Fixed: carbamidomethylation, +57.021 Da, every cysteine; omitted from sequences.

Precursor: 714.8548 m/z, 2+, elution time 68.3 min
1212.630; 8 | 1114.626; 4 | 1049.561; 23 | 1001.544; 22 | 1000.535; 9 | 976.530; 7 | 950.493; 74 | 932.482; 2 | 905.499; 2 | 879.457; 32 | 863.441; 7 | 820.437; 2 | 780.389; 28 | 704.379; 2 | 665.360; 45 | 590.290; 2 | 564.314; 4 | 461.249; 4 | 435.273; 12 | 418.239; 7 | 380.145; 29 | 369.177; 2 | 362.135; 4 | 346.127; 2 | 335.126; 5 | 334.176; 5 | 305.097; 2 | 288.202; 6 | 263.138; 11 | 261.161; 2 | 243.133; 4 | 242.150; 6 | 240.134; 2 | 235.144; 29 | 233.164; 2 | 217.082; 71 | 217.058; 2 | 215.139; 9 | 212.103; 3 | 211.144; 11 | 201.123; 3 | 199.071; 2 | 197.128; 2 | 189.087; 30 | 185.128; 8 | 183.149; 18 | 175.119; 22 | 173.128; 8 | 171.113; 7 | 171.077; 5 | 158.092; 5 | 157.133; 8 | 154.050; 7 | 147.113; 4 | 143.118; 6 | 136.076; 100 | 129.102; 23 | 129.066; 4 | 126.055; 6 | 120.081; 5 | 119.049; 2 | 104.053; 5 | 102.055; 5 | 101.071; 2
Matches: {"SEYVAVDTEFLR": "99%"}
Calculated monoisotopic mass: 1427.6933 Da
Explained intensity: 72%
Bonds covered: 10 of 11
Protein: Ribonuclease D (rnd, A0A1I7NQD7)
Precursor neutral mass: 1427.695 Da
Order taken from the database: S1-E2
Explained peaks:
1212.630; 8 "y10" | 1114.626; 4 "none" | 1049.561; 23 "y9" | 1001.544; 22 "none" | 1000.535; 9 "none" | 976.530; 7 "none" | 950.493; 74 "y8" | 932.482; 2 "y8-H2O" | 905.499; 2 "none" | 879.457; 32 "y7" | 863.441; 7 "none" | 820.437; 2 "none" | 780.389; 28 "y6" | 704.379; 2 "none" | 665.360; 45 "y5" | 590.290; 2 "none" | 564.314; 4 "y4" | 461.249; 4 "none" | 435.273; 12 "y3" | 418.239; 7 "none" | 380.145; 29 "b3" | 369.177; 2 "none" | 362.135; 4 "b3-H2O" | 346.127; 2 "int DTE" | 335.126; 5 "none" | 334.176; 5 "int YVA" | 305.097; 2 "none" | 288.202; 6 "y2" | 263.138; 11 "int YV" | 261.161; 2 "int FL" | 243.133; 4 "none" | 242.150; 6 "none" | 240.134; 2 "none" | 235.144; 29 "int YV-CO" | 233.164; 2 "int FL-CO" | 217.082; 71 "b2" | 217.058; 2 "none" | 215.139; 9 "none" | 212.103; 3 "none" | 211.144; 11 "none" | 201.123; 3 "none" | 199.071; 2 "b2-H2O" | 197.128; 2 "none" | 189.087; 30 "a2" | 185.128; 8 "none" | 183.149; 18 "none" | 175.119; 22 "y1" | 173.128; 8 "none" | 171.113; 7 "int VA" | 171.077; 5 "none" | 158.092; 5 "y1-NH3" | 157.133; 8 "none" | 154.050; 7 "none" | 147.113; 4 "none" | 143.118; 6 "int VA-CO" | 136.076; 100 "imm. Y" | 129.102; 23 "none" | 129.066; 4 "none" | 126.055; 6 "none" | 120.081; 5 "imm. F" | 119.049; 2 "none" | 104.053; 5 "none" | 102.055; 5 "imm. E" | 101.071; 2 "none"

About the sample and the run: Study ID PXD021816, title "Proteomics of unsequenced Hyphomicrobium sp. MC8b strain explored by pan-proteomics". The sample originates from Hyphomicrobium sp. MC8b. Sample details: strain: MC8b; material: cells; medium: mineral minimal medium; time: exponential phase; genome: PRJEB40967. Protein cleavage by trypsin. Acquisition was done on Q Exactive HF.